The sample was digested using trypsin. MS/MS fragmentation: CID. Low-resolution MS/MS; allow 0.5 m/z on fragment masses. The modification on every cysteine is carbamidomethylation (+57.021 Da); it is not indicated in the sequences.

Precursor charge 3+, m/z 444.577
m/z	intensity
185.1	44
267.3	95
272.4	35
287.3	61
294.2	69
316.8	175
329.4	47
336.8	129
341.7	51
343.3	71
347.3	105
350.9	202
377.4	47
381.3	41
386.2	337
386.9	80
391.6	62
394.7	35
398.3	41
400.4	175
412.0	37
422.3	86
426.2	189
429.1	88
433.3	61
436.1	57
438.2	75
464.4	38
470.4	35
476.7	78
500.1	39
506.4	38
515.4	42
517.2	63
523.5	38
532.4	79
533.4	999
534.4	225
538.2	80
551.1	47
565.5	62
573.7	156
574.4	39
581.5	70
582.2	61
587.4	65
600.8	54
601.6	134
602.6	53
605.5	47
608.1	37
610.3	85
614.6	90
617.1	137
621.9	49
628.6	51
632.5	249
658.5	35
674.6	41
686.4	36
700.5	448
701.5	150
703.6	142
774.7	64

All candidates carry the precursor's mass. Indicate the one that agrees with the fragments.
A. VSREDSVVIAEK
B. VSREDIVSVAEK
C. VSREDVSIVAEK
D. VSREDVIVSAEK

VSREDIVSVAEK, listed as B.

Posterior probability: 99%
Peak annotations: 347.3 (y3), 533.4 (y5), 267.3 (y5++), 632.5 (y6), 316.8 (y6++), 573.7 (y10++), 617.1 (y11++), 343.3 (b3), 587.4 (b5), 700.5 (b6), 350.9 (b6++), 400.4 (b7++), 534.4 (y5 13C), 701.5 (b6 13C)